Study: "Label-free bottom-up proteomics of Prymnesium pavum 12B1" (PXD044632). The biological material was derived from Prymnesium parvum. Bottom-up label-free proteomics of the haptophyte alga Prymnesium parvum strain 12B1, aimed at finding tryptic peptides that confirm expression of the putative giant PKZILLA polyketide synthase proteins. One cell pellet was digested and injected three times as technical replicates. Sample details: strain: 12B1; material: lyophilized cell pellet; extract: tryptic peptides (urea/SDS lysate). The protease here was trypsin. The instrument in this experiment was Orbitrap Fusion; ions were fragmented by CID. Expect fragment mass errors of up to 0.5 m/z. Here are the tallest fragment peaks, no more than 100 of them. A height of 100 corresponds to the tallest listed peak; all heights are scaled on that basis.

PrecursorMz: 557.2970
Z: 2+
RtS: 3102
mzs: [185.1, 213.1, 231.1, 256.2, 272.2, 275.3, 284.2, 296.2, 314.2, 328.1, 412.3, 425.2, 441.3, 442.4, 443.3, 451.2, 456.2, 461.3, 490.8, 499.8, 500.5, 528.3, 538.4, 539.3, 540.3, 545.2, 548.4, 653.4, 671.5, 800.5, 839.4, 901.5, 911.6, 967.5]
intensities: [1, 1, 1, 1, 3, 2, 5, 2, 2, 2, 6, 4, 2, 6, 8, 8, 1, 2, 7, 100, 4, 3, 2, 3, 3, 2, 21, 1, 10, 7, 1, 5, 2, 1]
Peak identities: y(2) +KK (275.3); y(3) +W (461.3); y(5) +IP (671.5); y(6) +E (800.5); y(7) +T (901.5); y(7)²⁺ (451.2); y(8)²⁺ +P (499.8); b(2) +DP (213.1); b(3) +T (314.2); b(7) (839.4); b(8) +K (967.5); y(7)-H2O²⁺ (442.4); y(8)-H2O²⁺ (490.8); b(3)-H2O (296.2); b(4)-H2O (425.2); b(5)-NH3 (539.3); a(2) (185.1); a(5) (528.3); precursor-H2O²⁺ (548.4)
Proposed sequence: DPTEIPWKK [confident, 99%]
Mods: none; Molecular formula: C52H80N12O15; Monoisotopic mass: 1112.5866 Da; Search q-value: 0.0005; Precursor neutral mass: 1112.579 Da; Residues the ladder does not order: I5-P6